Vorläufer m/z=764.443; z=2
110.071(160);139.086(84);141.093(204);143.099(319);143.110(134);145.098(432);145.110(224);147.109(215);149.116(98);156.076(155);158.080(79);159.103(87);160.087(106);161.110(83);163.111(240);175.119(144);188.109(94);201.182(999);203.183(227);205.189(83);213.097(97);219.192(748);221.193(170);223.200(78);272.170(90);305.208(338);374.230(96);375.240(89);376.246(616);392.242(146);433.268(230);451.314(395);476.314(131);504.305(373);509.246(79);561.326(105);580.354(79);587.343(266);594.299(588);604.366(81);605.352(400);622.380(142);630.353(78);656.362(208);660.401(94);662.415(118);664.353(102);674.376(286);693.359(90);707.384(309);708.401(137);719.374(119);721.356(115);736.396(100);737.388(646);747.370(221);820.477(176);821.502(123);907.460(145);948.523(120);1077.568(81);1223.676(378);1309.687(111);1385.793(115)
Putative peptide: [iTRAQ8plex]-SSDILQEK[iTRAQ8plex]
Confidence: 0.99
Mods: an iTRAQ 8-plex tag on the N-terminus and an iTRAQ 8-plex tag on K8
Monoisotopic mass: 1526.8765 Da
Species: Penaeus vannamei
What each peak is:
mz,ion
305.208,intact tag
392.242,b1
451.314,y1
580.354,y2
594.299,b3
707.384,b4
820.477,b5
821.502,y4
948.523,b6
1077.568,b7

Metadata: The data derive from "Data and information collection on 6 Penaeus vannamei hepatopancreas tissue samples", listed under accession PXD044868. The sample was obtained from Penaeus vannamei. Experimental condition: material: hepatopancreas; treatment: white spot syndrome virus infection; time: 12 h post infection. Proteolysis: trypsin. MS instrument: Q Exactive HF.